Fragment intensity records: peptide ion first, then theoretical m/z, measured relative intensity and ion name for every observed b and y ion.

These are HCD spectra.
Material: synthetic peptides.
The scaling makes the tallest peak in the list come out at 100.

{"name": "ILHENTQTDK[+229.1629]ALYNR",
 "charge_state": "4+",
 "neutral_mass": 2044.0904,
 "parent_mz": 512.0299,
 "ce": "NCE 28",
 "mz": [175.119, 227.175, 283.158, 354.687, 364.234, 418.717, 452.225, 469.241, 470.591, 493.277, 497.306, 554.819, 565.309, 605.343, 606.981, 607.320, 636.346, 644.676, 669.372, 708.367, 740.901, 836.426],
 "h": [6, 2, 2, 6, 4, 4, 20, 2, 2, 4, 18, 33, 8, 100, 4, 8, 8, 2, 6, 6, 4, 2],
 "label": ["y1+", "b2+", "y4++", "b6++", "b3+", "b7++", "y3+", "b8++", "b10+++", "b4+", "y6++", "y7++", "y4+", "y8++", "y13+++", "b5+", "y5+", "y14+++", "y9++", "b6+", "b11++", "b7+"]}

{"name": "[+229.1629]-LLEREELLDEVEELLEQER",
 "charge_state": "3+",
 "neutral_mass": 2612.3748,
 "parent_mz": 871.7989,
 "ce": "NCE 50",
 "mz": [175.119, 304.162, 343.254, 371.245, 432.220, 435.766, 456.338, 500.287, 556.829, 561.263, 585.381, 613.371, 670.885, 674.347, 735.406, 741.482, 784.940, 787.431, 849.462, 870.525, 916.473, 1045.516, 1112.651, 1144.584, 1273.627, 1340.762, 1469.805],
 "h": [100, 16, 81, 17, 34, 8, 58, 27, 11, 16, 49, 12, 89, 13, 32, 5, 6, 20, 7, 4, 13, 8, 10, 7, 7, 18, 6],
 "label": ["y1+", "y2+", "b1+", "b4++", "y3+", "b5++", "b2+", "b6++", "b7++", "y4+", "b3+", "b8++", "b9++", "y5+", "b10++", "b4+", "b11++", "y6+", "b12++", "b5+", "y7+", "y8+", "b7+", "y9+", "y10+", "b9+", "b10+"]}

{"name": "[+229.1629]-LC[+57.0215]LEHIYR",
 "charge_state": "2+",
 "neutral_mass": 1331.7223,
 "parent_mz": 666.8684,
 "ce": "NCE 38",
 "mz": [175.119, 338.182, 343.254, 441.739, 451.266, 495.745, 498.281, 503.285, 579.813, 588.325, 616.369, 745.412, 830.452, 882.471, 990.483, 995.555],
 "h": [68, 17, 26, 100, 9, 2, 16, 26, 4, 40, 19, 92, 8, 38, 25, 11],
 "label": ["y1+", "y2+", "b1+", "b5++", "y3+", "y7++", "b6++", "b2+", "b7++", "y4+", "b3+", "b4+", "y6+", "b5+", "y7+", "b6+"]}

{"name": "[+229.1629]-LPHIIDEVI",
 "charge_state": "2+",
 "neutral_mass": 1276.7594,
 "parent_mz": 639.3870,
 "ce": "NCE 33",
 "mz": [132.102, 231.170, 343.254, 345.729, 402.271, 440.307, 459.784, 524.305, 573.840, 577.366, 690.450, 803.534, 918.561, 1047.604],
 "h": [1, 4, 5, 32, 14, 1, 53, 100, 17, 23, 10, 4, 2, 3],
 "label": ["y1+", "y2+", "b1+", "b4++", "b5++", "b2+", "b6++", "b7++", "b8++", "b3+", "b4+", "b5+", "b6+", "b7+"]}

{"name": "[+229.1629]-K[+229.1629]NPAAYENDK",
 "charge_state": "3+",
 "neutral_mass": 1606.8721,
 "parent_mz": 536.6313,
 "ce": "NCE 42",
 "mz": [147.113, 262.140, 294.218, 351.239, 376.183, 399.766, 435.284, 470.803, 505.225, 552.334, 587.428, 616.856, 668.289, 673.877, 701.471, 731.391, 739.326, 869.561, 940.598],
 "h": [20, 20, 7, 39, 7, 9, 63, 100, 2, 31, 5, 24, 2, 7, 6, 6, 2, 2, 4],
 "label": ["y1+", "y2+", "b1++", "b2++", "y3+", "b3++", "b4++", "b5++", "y4+", "b6++", "b1+", "b7++", "y5+", "b8++", "b2+", "b9++", "y6+", "b4+", "b5+"]}